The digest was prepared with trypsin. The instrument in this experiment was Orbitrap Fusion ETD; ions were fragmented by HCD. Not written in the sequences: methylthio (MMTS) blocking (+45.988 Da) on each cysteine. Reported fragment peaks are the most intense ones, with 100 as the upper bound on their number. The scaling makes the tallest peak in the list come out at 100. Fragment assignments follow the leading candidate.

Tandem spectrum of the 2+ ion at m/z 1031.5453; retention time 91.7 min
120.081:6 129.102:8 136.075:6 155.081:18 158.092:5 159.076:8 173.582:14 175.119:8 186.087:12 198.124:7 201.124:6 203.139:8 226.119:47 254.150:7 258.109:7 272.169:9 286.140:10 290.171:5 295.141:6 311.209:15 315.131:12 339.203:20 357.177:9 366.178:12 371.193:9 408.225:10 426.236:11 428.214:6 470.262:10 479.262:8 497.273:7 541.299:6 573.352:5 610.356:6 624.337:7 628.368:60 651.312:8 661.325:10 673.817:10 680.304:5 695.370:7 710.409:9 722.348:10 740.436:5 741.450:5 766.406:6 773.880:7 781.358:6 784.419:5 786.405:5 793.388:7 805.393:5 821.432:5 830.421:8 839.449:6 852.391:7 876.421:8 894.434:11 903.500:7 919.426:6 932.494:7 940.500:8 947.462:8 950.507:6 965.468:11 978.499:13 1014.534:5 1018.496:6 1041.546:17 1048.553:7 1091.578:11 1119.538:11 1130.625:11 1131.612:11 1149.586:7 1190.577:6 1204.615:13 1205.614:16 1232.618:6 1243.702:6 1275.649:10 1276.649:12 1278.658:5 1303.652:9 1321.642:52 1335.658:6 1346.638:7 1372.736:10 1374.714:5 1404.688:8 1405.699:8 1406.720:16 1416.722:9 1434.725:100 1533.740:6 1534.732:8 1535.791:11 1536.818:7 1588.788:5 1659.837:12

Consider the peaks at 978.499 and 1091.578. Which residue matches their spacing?
The gap equals 113.079 and corresponds to leucine or isoleucine (L/I), which has a residue mass of 113.084.

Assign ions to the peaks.
y2 +AL (203.14), y3 +S (290.17), y7 (628.37), y8 +L (741.45), y13 (1278.66), b4 (371.19), b9 (784.42), b11 +GH (978.50), b12 +L (1091.58), b14 +DD (1321.64), b14++ (661.33), b15 +L (1434.73), b17 +PG (1588.79), b18 +A (1659.84), b18++ (830.42), y7-H2O (610.36), b7-H2O (624.34), b8-H2O (695.37), b15-H2O (1416.72), a11 (950.51), a15 (1406.72), internal PGA (226.12), internal ADA (258.11), internal LPGA (339.20), internal HLD (366.18), internal PGALS (426.24), internal PGALSA (497.27)

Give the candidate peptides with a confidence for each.
IADALASAAGHLDDLPGALSAL (99%)

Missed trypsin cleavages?
Missed sites: 0.

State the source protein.
Alpha-globin (Hbat1, A8DUV1), residues 63 to 84.